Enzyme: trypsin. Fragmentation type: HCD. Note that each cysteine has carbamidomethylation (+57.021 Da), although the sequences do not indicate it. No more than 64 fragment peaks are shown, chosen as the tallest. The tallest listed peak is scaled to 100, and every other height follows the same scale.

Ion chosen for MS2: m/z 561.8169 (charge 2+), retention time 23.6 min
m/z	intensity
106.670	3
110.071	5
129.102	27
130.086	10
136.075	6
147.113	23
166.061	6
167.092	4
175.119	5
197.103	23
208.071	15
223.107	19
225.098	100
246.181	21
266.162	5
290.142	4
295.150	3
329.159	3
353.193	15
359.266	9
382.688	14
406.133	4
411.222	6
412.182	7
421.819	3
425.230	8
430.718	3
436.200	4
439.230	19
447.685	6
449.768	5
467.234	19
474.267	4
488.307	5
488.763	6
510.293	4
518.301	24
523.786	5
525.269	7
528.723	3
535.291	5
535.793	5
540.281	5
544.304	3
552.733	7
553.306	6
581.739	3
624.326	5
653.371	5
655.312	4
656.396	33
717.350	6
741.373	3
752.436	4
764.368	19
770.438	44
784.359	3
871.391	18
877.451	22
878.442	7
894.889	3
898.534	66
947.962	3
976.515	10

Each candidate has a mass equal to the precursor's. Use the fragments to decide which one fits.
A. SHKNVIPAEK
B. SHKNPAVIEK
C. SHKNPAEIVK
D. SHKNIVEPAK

(C)

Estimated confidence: very high, 99%
What each peak is:
* 147.113 = y1
* 246.181 = y2
* 359.266 = y3
* 488.307 = y4
* 656.396 = y6
* 770.438 = y7
* 898.534 = y8
* 449.768 = y8 2+
* 518.301 = y9 2+
* 225.098 = b2
* 353.193 = b3
* 467.234 = b4
* 764.368 = b7
* 382.688 = b7 2+
* 877.451 = b8
* 439.230 = b8 2+
* 976.515 = b9
* 488.763 = b9 2+
* 129.102 = y1-H2O
* 130.086 = y1-NH3
* 752.436 = y7-H2O
* 430.718 = b8-NH3 2+
* 197.103 = a2
* 553.306 = parent-NH3 2+
* 266.162 = int(HK)
* 411.222 = int(PAEI)
* 412.182 = int(NPAE)
* 510.293 = int(PAEIV)
* 110.071 = imm. H